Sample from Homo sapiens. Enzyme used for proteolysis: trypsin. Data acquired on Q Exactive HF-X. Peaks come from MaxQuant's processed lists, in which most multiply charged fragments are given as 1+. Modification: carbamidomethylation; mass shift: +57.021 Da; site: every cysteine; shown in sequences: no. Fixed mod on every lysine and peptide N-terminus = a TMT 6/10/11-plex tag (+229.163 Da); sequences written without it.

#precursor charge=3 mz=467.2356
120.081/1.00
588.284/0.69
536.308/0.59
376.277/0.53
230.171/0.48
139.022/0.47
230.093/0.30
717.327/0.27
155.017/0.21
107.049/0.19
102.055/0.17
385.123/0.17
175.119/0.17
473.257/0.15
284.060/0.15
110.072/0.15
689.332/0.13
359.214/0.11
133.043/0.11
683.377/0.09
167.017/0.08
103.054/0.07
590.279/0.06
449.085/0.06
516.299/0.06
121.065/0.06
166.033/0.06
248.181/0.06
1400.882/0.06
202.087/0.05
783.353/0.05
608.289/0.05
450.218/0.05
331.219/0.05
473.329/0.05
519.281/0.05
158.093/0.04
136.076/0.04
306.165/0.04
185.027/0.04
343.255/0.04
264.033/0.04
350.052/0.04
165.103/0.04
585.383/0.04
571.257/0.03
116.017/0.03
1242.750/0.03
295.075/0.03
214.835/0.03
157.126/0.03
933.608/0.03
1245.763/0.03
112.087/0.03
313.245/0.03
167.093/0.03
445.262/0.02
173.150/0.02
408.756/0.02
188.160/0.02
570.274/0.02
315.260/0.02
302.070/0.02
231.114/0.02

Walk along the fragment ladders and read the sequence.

The precursor ion (m/z 467.2356, charge 3+) has a neutral mass of 1398.685 Da.

We read the y series from the C-terminus, starting from water plus a proton (19.018):
y1 376.277: +357.259 = K(+229.16)
y2 536.308: +160.031 = C(+57.02)
y3 683.377: +147.069 = F
The last y ion falls 716.32 short of MH+, which corresponds to a stretch that the mass alone does not identify

We read the b series from the N-terminus, starting from a proton (1.007):
b1 359.214: +358.207 = E with the terminal +229.16
b2 473.257: +114.043 = N
b3 588.284: +115.027 = D
b4 717.327: +129.043 = E
From the last b ion up to MH+ less water: 664.35 = a stretch that the mass alone does not identify

So the match is ENDEFCK, and its mass works out to 1398.686 Da.

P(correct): 99%
Annotated peaks: 120.08 (F immonium), 588.28 (b3), 536.31 (y2), 376.28 (y1), 230.17 (tag ion), 717.33 (b4), 102.06 (E immonium), 473.26 (b2), 689.33 (a4), 359.21 (b1), 133.04 (C(cam) immonium), 683.38 (y3), 331.22 (a1), 519.28 (y2-NH3), 571.26 (b3-NH3), 445.26 (a2), 570.27 (b3-H2O)